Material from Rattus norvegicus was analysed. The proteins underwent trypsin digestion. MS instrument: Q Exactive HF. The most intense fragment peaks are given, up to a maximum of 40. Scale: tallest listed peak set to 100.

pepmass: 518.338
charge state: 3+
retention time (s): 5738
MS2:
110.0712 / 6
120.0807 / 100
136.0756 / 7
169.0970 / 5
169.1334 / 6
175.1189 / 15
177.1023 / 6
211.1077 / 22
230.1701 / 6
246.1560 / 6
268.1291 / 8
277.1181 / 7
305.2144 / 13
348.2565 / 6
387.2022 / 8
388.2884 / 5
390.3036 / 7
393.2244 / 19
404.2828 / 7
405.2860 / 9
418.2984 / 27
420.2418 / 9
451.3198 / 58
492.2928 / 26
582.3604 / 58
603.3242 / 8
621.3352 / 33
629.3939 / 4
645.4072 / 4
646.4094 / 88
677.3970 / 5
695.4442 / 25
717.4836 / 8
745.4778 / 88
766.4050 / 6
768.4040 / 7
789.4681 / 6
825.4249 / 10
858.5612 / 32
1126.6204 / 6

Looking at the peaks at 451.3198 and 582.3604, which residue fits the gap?
Difference 131.0406, in line with methionine (M) (residue mass 131.0405).

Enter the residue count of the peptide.
It has 8 residues.

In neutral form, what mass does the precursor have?
1551.992 Da, the result of (m/z minus 1.00728) times 3.

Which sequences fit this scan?
[TMTpro]-IVEVLLMK[TMTpro] (secure)

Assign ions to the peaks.
451.3198 -> y1+ +K[TMTpro], 582.3604 -> y2+ +M, 695.4442 -> y3+ +L, 418.2984 -> b1+ +[TMTpro]-I, 646.4094 -> b3+ +VE, 745.4778 -> b4+ +V, 858.5612 -> b5+ +L, 390.3036 -> a1+, 717.4836 -> a4+, 305.2144 -> cleaved tag

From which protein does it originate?
RNA-binding motif protein, X chromosome (Rbmx, Q4V898), residues 34 to 41.